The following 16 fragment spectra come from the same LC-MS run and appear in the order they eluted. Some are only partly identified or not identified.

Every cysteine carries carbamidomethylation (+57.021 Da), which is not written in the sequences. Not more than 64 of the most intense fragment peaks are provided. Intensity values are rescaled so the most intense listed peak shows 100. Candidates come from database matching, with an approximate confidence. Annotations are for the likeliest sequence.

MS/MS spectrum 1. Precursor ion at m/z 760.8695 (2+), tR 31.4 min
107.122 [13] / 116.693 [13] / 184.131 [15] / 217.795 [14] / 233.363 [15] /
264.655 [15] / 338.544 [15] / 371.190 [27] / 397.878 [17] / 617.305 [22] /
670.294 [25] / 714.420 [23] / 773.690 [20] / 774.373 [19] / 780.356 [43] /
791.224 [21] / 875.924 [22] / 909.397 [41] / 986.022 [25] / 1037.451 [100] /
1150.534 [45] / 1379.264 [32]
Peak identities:
y5 617.305
y6 780.356
y7 909.397
y8 1037.451
y9 1150.534
b3 371.190
Peptide call: IEQIQEYQEANR
Confidence: 90%
Formula: C64H101N19O24
Monoisotopic mass: 1519.7267 Da
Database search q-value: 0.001
From protein: Trichocyst matrix protein (GSPATT00012698001, A0D2C5)
Stretches of unproven order: I1-Q3, Q8-R12

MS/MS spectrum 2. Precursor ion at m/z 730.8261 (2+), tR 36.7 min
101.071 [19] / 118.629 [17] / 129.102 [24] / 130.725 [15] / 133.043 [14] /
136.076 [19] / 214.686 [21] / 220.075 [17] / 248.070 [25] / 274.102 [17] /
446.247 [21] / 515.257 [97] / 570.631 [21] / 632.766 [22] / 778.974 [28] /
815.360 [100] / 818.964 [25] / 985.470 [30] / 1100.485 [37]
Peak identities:
y4 515.257
y7 815.360
y9 985.470
y10 1100.485
b2 248.070
a1 133.043
a2 220.075
imm. Q 101.071
Peptide call: CSLDGLGQDPENR
Confidence: 90%
Formula: C57H93N19O24S
Monoisotopic mass: 1459.6362 Da
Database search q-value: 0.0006
Stretches of unproven order: C1-S2, G5-L6, G7-D9, P10-R13

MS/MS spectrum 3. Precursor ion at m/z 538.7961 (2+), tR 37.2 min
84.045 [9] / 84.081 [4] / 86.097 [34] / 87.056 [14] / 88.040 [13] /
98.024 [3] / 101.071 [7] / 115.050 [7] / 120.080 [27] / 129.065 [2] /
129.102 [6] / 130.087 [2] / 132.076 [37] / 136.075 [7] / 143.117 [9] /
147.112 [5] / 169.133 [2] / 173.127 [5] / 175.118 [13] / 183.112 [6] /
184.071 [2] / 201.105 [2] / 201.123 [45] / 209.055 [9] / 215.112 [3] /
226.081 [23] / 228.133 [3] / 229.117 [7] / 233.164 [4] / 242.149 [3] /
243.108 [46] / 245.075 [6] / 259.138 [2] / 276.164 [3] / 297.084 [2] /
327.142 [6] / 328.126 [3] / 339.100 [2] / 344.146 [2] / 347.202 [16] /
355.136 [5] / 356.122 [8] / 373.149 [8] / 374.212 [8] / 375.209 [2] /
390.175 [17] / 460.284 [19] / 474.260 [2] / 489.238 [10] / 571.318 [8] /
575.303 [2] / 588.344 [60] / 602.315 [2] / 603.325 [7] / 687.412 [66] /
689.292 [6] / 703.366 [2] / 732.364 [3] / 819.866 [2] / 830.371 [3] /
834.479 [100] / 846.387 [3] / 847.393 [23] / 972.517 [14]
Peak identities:
y1 175.118
y2 276.164
y3 347.202
y4 460.284
y5 588.344
y6 687.412
y7 834.479
b2 243.108
b3 390.175
y2-NH3 259.138
y5-NH3 571.318
b2-NH3 226.081
b3-NH3 373.149
a1 87.056
a2 215.112
int. VQ 228.133
int. QI 242.149
imm. Q-NH3 84.045
imm. L/I 86.097
imm. Q 101.071
imm. F 120.080
Peptide call: NQFVQIATR
Confidence: 99%
Formula: C47H77N15O14
Monoisotopic mass: 1075.5774 Da
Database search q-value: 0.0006
From protein: Chromosome undetermined scaffold_95, whole genome shotgun sequence (KdC3, Q3SE04)
Stretches of unproven order: N1-Q2
Probable co-eluting peptide: DLDELDAQR, 2+, precursor 537.76. Ions: b2 229.117, b3 344.146, y3 374.212, y4 489.238, y7 846.387

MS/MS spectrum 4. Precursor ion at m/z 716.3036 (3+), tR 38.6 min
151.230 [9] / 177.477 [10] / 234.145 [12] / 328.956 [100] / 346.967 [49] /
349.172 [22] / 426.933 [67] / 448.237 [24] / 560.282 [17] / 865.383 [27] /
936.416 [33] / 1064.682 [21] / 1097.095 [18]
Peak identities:
y2 234.145
y3 349.172
y4 448.237
y7 865.383
y8 936.416
Peptide call: AKPCTDCGSYAACAWVDSK
Confidence: 90%
Formula: C89H135N25O31S3
Monoisotopic mass: 2145.8918 Da
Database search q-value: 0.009
Stretches of unproven order: A1-A11, C13-W15, S18-K19

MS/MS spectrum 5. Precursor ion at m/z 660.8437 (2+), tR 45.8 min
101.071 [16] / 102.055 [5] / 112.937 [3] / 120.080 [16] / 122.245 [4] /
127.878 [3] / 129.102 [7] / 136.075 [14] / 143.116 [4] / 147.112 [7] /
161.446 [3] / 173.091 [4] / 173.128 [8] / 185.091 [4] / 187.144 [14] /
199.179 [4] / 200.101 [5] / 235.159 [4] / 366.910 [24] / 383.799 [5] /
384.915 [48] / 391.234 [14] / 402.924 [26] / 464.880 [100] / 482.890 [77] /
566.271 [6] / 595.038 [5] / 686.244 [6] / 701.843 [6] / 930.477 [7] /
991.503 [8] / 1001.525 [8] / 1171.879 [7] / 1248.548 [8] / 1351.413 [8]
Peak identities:
y1 147.112
y8 930.477
y9 1001.525
b2 173.091
y1-H2O 129.102
imm. Q 101.071
imm. E 102.055
imm. F 120.080
Peptide call: TAFALNEVAQEK
Confidence: 90%
Formula: C58H93N15O20
Monoisotopic mass: 1319.6721 Da
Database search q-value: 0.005
From protein: Uncharacterized protein (GSPATT00025671001, A0ECB7)
Stretches of unproven order: T1-A2, L5-E11

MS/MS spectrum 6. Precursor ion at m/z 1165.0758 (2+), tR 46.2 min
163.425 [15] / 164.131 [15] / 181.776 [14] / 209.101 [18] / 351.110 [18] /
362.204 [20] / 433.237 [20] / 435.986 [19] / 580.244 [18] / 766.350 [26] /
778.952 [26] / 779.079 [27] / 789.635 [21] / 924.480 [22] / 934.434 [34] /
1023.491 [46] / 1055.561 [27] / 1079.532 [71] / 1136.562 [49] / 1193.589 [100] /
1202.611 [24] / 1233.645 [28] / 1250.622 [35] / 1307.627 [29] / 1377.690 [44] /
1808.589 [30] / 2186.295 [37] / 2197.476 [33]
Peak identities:
y4 362.204
y5 433.237
y11 1079.532
y12 1193.589
y14 1377.690
b2 209.101
b7 766.350
b10 1023.491
b11 1136.562
b12 1250.622
b9-H2O 934.434
Peptide call: AHDSQINSVAINPSGEYIATGGK
Confidence: 90%
Formula: C99H157N29O36
Monoisotopic mass: 2328.1346 Da
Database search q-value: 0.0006
Stretches of unproven order: A1-H2, D3-N7, S8-V9, P13-I18, T20-K23

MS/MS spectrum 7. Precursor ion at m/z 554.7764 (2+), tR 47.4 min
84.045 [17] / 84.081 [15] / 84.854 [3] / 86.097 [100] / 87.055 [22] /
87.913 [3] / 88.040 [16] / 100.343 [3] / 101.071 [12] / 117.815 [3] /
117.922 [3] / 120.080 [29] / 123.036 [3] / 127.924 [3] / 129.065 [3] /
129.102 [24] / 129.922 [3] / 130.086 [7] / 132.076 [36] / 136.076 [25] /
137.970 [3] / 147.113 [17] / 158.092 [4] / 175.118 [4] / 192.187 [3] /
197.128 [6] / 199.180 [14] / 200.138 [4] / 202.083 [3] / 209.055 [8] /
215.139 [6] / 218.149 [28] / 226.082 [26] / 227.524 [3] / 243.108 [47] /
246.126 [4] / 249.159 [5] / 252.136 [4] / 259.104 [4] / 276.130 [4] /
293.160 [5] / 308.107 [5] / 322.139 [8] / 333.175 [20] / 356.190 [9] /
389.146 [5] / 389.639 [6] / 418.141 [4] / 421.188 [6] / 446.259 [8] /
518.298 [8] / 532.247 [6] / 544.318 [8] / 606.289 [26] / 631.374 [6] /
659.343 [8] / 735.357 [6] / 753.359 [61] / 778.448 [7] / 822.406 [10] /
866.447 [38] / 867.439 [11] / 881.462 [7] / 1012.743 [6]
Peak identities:
y1 147.113
y2 218.149
y3 333.175
y4 446.259
y5 606.289
y6 753.359
y7 866.447
b2 243.108
b3 356.190
y1-H2O 129.102
y1-NH3 130.086
y2-H2O 200.138
b2-NH3 226.082
a1 87.055
int. FC 308.107
int. CID 389.146
int. LFC 421.188
imm. Q-NH3 84.045
imm. K-NH3 84.081
imm. L/I 86.097
imm. D 88.040
imm. Q 101.071
imm. F 120.080
Peptide call: NQLFCIDAK
Confidence: 99%
Formula: C48H77N13O15S
Monoisotopic mass: 1107.5383 Da
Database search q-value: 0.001
Stretches of unproven order: N1-Q2

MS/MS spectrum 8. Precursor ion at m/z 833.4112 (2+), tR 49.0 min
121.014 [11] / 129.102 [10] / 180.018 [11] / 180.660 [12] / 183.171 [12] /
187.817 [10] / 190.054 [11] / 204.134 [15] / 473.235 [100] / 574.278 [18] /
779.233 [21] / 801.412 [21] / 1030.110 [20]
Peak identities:
y2 204.134
y5 473.235
y6 574.278
b1 190.054
y1-H2O 129.102
precursor-CH4SO++ 801.412
Peptide call: [+42.0106]-M[+15.9949]QGFKVETITPGDGK
Confidence: 90%
Formula: C72H116N18O25S
Monoisotopic mass: 1664.8080 Da
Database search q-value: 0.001
From protein: peptidylprolyl isomerase (GSPATT00011368001, A0CYA1)
Stretches of unproven order: Q2-I9, P11-D13, G14-K15

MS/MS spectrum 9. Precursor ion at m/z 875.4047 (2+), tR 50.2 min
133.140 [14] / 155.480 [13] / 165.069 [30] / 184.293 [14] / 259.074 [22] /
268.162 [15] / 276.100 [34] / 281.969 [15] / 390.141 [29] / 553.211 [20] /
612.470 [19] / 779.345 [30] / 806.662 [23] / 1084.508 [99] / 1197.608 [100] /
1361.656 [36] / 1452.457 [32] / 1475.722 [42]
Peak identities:
y9 1084.508
y10 1197.608
b2 276.100
b3 390.141
b4 553.211
b2-NH3 259.074
Peptide call: M[+15.9949]QNYLEETSQSIYK
Confidence: 90%
Formula: C75H116N18O28S
Monoisotopic mass: 1748.7927 Da
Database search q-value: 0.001
Stretches of unproven order: M1-Q2, E6-K14

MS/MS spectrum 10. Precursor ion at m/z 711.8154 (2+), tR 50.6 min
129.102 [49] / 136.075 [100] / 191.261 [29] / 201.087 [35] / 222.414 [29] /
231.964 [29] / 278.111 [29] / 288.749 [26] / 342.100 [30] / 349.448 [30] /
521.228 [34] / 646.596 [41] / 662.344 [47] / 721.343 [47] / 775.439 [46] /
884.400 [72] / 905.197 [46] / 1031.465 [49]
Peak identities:
y5 521.228
y7 721.343
y8 884.400
y9 1031.465
b2 278.111
imm. Y 136.075
Peptide call: NYNFYSISSDGR
Confidence: 90%
Formula: C62H87N17O22
Monoisotopic mass: 1421.6212 Da
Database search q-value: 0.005
Stretches of unproven order: N1-Y2, S6-I7, S8-R12

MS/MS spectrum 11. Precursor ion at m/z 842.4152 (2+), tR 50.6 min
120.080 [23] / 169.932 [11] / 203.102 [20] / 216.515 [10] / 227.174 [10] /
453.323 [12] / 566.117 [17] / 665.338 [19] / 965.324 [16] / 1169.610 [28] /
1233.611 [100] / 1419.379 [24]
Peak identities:
y6 665.338
y11 1233.611
b2 203.102
y11-CH4SO 1169.610
imm. F 120.080
Peptide call: TTFTPEQLTGSM[+15.9949]LNK
Confidence: 60%
Competing matches: other 40%

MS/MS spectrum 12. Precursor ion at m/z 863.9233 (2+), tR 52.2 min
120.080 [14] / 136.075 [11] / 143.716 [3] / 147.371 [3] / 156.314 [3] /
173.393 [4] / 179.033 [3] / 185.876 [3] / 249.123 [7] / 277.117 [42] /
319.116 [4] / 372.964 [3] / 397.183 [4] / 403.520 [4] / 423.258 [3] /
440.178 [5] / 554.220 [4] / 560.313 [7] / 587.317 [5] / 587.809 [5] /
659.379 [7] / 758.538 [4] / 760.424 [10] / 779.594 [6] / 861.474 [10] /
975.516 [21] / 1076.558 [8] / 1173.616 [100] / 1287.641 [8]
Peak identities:
y5 560.313
y6 659.379
y7 760.424
y8 861.474
y9 975.516
y10 1076.558
y11 1173.616
y11++ 587.317
y12 1287.641
b2 277.117
b3 440.178
b4 554.220
a2 249.123
imm. F 120.080
imm. Y 136.075
Peptide call: FEYNPTNTTVNALSR
Confidence: 99%
Formula: C75H115N21O26
Monoisotopic mass: 1725.8322 Da
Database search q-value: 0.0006
From protein: Chromosome undetermined scaffold_95, whole genome shotgun sequence (KdC3, Q3SE04)
Stretches of unproven order: F1-E2, N11-R15

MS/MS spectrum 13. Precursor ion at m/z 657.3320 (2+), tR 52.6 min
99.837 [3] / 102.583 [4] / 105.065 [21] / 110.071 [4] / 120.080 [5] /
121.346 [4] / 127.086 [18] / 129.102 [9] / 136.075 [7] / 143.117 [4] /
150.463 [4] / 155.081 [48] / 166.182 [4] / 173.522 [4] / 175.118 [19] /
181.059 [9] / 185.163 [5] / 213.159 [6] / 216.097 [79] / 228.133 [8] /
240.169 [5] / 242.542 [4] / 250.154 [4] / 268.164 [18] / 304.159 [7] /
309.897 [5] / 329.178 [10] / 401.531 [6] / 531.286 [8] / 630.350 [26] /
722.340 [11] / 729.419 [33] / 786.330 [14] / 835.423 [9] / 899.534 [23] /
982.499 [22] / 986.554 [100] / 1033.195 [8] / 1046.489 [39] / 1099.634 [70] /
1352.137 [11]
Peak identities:
y1 175.118
y8 1046.489
b2 155.081
b3 268.164
y6-CH4SO 722.340
y7-CH4SO 835.423
b3-H2O 250.154
a2 127.086
a3 240.169
imm. F 120.080
imm. Y 136.075
Peptide call: GPIFIEAM[+15.9949]TYR
Confidence: 90%
Formula: C60H92N14O17S
Monoisotopic mass: 1312.6486 Da
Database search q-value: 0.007
Stretches of unproven order: G1-P2, F4-Y10
Probable co-eluting peptide: SQLSGLVVQVER, 2+, precursor 657.87. Ions: b2 216.097, y2 304.159, b3 329.178, y4 531.286, y5 630.350, y6 729.419, y9 986.554, y10 1099.634

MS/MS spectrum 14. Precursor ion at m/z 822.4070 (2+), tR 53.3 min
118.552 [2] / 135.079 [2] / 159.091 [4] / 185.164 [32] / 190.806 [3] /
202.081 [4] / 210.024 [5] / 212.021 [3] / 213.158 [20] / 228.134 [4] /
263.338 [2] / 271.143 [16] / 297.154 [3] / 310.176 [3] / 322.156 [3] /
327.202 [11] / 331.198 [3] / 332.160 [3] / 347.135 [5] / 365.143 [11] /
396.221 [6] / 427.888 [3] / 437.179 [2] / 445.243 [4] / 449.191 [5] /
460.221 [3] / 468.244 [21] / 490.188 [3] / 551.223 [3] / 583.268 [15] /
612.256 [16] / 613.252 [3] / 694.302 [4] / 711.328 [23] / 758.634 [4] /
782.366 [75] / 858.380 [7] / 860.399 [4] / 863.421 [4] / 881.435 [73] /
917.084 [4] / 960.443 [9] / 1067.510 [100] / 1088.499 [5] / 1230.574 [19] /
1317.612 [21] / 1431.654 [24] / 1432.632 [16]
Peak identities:
y2 310.176
y4 468.244
y5 583.268
y6 711.328
y7 782.366
y8 881.435
y9 1067.510
y10 1230.574
y11 1317.612
y12 1431.654
b2 213.158
b3 327.202
y6-NH3 694.302
y8-H2O 863.421
b4-H2O 396.221
a2 185.164
int. NS 202.081
int. LN 228.134
int. NSY-H2O 347.135
int. NSY 365.143
int. SYW 437.179
int. NSYW 551.223
imm. W 159.091
Peptide call: VLNSYWVAQDGTYK
Confidence: 99%
Formula: C76H110N18O23
Monoisotopic mass: 1642.7991 Da
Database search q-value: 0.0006
Stretches of unproven order: V1-L2, G11-T12, Y13-K14

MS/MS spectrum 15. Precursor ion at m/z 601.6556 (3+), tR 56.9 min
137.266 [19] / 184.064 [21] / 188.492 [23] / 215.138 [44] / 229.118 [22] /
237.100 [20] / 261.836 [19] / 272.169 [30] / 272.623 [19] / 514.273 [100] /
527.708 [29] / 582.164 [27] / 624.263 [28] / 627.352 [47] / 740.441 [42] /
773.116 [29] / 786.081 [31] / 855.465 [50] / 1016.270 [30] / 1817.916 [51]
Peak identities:
y2 272.169
y4 514.273
y5 627.352
y6 740.441
y7 855.465
a2 215.138
int. LD 229.118
Peptide call: ELNAAHQALDLLNQPR
Confidence: 90%
Formula: C77H127N25O25
Monoisotopic mass: 1801.9435 Da
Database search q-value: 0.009
Stretches of unproven order: E1-L9, N13-Q14, P15-R16

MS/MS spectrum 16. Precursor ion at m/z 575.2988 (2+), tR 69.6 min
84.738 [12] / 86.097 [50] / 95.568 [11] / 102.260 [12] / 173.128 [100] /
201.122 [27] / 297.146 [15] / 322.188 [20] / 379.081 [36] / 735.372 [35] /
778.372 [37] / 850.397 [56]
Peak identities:
y2 322.188
y6 735.372
y7 850.397
b2 201.122
a2 173.128
imm. L/I 86.097
Peptide call: SIVDALNDFR
Confidence: 90%
Formula: C50H80N14O17
Monoisotopic mass: 1148.5826 Da
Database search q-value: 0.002
Stretches of unproven order: S1-I2, A5-D8, F9-R10

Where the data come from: Sampled organism(s): Paramecium tetraurelia. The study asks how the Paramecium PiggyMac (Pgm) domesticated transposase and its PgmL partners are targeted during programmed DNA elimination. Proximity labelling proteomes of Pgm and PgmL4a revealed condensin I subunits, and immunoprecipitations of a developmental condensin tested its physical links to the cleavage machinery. Enzymatic digestion was performed using trypsin. Measurements were performed with timsTOF Pro 2 as the instrument.